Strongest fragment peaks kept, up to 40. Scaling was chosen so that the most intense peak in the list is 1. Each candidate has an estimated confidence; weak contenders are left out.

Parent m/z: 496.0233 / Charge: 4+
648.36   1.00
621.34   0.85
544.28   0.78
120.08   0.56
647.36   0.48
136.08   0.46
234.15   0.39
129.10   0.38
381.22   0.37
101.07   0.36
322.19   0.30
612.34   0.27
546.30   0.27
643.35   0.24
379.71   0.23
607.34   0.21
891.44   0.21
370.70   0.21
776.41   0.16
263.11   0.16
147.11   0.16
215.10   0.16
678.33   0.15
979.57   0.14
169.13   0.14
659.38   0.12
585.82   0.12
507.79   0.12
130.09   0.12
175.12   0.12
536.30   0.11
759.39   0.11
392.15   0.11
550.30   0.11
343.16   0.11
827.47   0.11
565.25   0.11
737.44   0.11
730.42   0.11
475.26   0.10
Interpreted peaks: 621.34 b(12)++; 544.28 y(4); 120.08 Imm-F; 136.08 Imm-Y; 234.15 y(2); 129.10 y(1)-H2O; 381.22 y(3); 612.34 b(12)-H2O++; 643.35 y(5); 370.70 y(6)++; 263.11 b(2); 147.11 y(1); 130.09 y(1)-NH3; 392.15 b(3)
Proposed peptide: FDELRKPGVAAGPVYFSK
P(correct): 0.90
Monoisotopic mass: 1980.0469 Da | Protein match: Ubiquinol oxidase polypeptide II (cyoA, A0A4P6HNU3) | Residues: 249-266 | Observed mass: 1980.064 Da | Order taken from the database: F1-D2, L4-G12

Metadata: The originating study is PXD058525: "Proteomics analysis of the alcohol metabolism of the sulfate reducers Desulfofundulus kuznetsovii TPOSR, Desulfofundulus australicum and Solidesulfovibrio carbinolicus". Recorded for this sample: material: cells; genotype: wild type; treatment: electron donor: methanol; dose: 20 mM; medium: sulfate basal medium with cobalt and vitamin B12; time: mid-exponential phase. Digestion of the proteins employed trypsin. Spectra were recorded on Orbitrap Exploris 480 using HCD fragmentation.